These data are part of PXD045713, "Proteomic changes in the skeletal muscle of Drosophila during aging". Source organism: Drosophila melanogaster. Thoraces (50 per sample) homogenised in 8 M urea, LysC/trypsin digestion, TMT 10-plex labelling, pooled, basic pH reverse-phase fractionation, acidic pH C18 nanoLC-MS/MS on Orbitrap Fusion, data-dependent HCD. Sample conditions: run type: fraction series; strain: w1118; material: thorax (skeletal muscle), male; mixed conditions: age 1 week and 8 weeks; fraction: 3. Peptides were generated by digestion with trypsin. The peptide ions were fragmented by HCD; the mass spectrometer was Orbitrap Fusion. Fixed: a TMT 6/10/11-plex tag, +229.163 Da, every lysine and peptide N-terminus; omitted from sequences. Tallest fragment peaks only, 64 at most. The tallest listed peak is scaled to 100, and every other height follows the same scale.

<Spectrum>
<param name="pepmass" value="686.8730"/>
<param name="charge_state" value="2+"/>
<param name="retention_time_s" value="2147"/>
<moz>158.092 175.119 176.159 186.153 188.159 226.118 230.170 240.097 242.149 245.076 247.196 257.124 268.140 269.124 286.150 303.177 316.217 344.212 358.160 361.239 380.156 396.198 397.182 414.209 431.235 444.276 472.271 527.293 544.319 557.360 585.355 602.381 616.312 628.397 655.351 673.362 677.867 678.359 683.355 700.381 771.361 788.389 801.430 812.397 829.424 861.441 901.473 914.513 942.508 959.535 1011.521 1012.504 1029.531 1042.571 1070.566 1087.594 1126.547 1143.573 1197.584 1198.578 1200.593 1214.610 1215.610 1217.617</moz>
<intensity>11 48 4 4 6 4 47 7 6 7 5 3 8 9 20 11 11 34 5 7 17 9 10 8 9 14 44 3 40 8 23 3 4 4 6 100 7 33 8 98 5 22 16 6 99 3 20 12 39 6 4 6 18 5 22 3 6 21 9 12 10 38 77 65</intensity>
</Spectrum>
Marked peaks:
y1 +R 175.119
y2 +Q 303.177
y3 +Q 431.235
y4 +L 544.319
y5 +E 673.362
y6 +D 788.389
y7 +L 901.473
y8 +Q 1029.531
b1 +N 344.212
b2 +Q 472.271
b3 +L 585.355
b4 +D 700.381
b5 +E 829.424
b6 +L 942.508
b7 +Q 1070.566
y1-NH3 158.092
y2-NH3 286.150
y3-NH3 414.209
y4-NH3 527.293
y5-H2O 655.351
y6-NH3 771.361
y8-H2O 1011.521
y8-NH3 1012.504
b4-NH3 683.355
b5-NH3 812.397
a1 316.217
a2 444.276
a3 557.360
a5 801.430
a6 914.513
a7 1042.571
prec-H2O^2 677.867
prec-NH3^2 678.359
QL internal 242.149
DE internal 245.076
QQ internal 257.124
LDE internal 358.160
intact tag 230.170
Match: NQLDELQQR
Estimated confidence: 0.99
Formula: C54[13C]4H98N17[15N]O20
Precursor error: +0.4 ppm
Intensity explained: 71%
Bonds covered: 8 of 8
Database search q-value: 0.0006
Protein's organism: Drosophila melanogaster
Measured neutral mass: 1371.731 Da